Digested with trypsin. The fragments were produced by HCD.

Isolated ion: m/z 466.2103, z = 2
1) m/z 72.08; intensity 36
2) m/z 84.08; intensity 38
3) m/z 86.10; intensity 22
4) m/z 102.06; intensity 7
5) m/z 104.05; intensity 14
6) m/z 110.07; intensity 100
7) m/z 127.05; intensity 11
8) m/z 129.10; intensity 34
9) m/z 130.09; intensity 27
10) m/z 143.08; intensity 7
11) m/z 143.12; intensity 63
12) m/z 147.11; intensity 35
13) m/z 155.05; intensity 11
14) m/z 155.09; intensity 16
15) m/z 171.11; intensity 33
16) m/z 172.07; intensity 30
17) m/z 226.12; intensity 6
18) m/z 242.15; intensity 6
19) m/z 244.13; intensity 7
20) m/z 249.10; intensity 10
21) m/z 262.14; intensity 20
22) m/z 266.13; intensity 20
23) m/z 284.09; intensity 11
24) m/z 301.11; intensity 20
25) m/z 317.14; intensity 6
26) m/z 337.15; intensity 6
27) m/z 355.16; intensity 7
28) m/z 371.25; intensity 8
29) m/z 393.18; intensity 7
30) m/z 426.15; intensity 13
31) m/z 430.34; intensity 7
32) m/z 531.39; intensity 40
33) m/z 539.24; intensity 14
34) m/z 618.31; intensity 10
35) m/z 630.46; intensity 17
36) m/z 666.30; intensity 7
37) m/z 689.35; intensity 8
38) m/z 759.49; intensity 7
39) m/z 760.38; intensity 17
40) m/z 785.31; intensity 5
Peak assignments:
mz,ion
147.11,y1 +K
262.14,y2 +D
393.18,y3 +M
666.30,y5 +C[Carbamidomethyl]L
266.13,b2 +HQ
426.15,b3 +C[Carbamidomethyl]
539.24,b4 +L
785.31,b6 +MD
129.10,y1-H2O
130.09,y1-NH3
244.13,y2-H2O
249.10,b2-NH3
84.08,immonium K-NH3
86.10,immonium L/I
104.05,immonium M
110.07,immonium H
Putative peptide: HQC[Carbamidomethyl]LMDK (0.99)
Theoretical neutral mass: 930.4052 Da; Precursor mass error: +1.0 ppm; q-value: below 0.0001; Measured neutral mass: 930.406 Da; Order taken from the database: H1-Q2